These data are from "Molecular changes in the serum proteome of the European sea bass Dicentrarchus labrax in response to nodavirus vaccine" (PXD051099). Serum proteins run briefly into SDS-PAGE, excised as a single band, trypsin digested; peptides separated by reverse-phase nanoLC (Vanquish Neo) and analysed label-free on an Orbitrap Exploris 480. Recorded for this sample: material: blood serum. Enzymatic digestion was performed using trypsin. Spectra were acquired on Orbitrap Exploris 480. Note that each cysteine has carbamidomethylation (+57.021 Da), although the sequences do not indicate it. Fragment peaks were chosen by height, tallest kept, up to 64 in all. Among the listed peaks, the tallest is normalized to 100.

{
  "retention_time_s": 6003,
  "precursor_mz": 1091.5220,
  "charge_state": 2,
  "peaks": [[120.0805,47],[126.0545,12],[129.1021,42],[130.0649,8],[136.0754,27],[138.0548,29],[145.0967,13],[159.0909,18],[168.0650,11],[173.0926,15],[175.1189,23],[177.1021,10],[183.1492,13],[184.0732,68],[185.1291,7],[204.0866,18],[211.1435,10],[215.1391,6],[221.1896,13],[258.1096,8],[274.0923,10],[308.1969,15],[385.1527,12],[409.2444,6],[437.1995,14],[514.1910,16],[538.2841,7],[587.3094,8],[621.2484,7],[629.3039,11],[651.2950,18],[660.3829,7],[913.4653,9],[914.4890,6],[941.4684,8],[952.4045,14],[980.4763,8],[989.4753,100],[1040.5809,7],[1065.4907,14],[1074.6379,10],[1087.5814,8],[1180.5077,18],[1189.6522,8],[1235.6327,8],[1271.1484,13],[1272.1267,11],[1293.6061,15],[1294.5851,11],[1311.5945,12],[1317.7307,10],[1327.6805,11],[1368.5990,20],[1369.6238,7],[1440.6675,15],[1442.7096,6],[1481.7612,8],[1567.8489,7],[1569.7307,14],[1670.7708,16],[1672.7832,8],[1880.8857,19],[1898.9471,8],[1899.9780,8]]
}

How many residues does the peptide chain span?
18 amino acid residues.

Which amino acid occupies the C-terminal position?
It is arginine (R).

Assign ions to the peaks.
y1 at 175.1189, y3 at 437.1995, y5 at 651.2950, y7 at 952.4045, y8 at 1065.4907, y9 at 1180.5077, y10 at 1293.6061, y11 at 1440.6675, y12 at 1569.7307, y13 at 1670.7708, y15 at 1880.8857, y16++ at 989.4753, y16-H2O++ at 980.4763, a2 at 177.1021, internal PPL at 308.1969, internal PPLT at 409.2444, internal PPLTE at 538.2841, immonium F at 120.0805, immonium W at 159.0909

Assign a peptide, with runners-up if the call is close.
GFPPLTEFLDIWDVDMMR
Posterior probability: 0.99

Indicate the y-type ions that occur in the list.
y1, y3, y5, y7, y8, y9, y10, y11, y12, y13, y15 and y16.